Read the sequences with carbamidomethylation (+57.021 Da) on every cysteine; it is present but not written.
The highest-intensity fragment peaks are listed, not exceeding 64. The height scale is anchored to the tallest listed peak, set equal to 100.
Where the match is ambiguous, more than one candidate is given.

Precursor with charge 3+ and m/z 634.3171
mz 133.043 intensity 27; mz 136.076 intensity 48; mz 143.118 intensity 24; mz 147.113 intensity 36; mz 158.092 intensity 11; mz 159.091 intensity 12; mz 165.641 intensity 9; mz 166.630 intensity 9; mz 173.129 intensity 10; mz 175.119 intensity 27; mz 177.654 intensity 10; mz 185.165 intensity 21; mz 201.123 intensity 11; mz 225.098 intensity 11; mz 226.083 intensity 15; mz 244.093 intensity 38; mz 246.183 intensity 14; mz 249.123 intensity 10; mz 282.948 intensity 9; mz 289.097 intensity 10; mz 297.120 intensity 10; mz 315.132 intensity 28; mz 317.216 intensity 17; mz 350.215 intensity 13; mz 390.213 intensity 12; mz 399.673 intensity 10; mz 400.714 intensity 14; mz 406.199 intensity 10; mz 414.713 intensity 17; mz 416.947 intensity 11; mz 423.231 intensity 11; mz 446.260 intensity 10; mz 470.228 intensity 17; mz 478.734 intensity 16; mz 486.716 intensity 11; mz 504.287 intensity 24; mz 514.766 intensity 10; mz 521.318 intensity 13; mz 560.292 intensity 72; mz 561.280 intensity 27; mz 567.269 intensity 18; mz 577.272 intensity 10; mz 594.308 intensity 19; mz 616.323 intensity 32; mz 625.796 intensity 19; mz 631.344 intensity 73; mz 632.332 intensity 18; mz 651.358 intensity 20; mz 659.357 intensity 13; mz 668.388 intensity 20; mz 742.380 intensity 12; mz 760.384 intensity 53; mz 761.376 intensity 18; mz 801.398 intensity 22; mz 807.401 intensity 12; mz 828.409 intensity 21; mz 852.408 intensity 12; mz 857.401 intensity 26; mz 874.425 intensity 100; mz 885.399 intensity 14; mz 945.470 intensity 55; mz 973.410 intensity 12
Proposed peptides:
1. IVHK(+43.01)FCQANEANEAVK, probability 0.90
Molecular formula: C81H129N25O26S; Calculated mass: 1899.9261 Da; Mass error: +1.8 ppm; Explained intensity: 54%; Backbone bonds with an ion: 12 of 15; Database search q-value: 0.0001; Observed mass: 1899.929 Da; Order taken from the database: I1-H3, A11-N12
Peak assignments: {"133.043": "immonium C(cam)", "147.113": "y_1+", "185.165": "a_2+", "226.083": "internal-NE-H2O", "244.093": "internal-NE", "246.183": "y_2+", "289.097": "internal-CQ", "297.120": "internal-ANE-H2O", "315.132": "internal-ANE", "317.216": "y_3+", "350.215": "b_3+", "406.199": "b_6-NH3++", "414.713": "b_6++", "446.260": "y_4+", "470.228": "b_7-NH3++", "478.734": "b_7++", "504.287": "b_4-NH3+", "521.318": "b_4+", "631.344": "y_6+", "651.358": "b_5-NH3+", "668.388": "b_5+", "742.380": "y_7-H2O+", "760.384": "y_7+", "828.409": "b_6+", "857.401": "y_8-NH3+", "874.425": "y_8+", "945.470": "y_9+"}

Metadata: Source organism: Pseudomonas aeruginosa BWHPSA046. Recorded for this sample: strain: PAO1; material: total cell lysate; extract: streptavidin enrichment of desthiobiotin-clicked proteins. Proteolysis: trypsin. The mass spectrometer used for acquisition was Q Exactive Plus. Processing: isotope clusters collapsed and converted to charge 1; other peaks left as measured.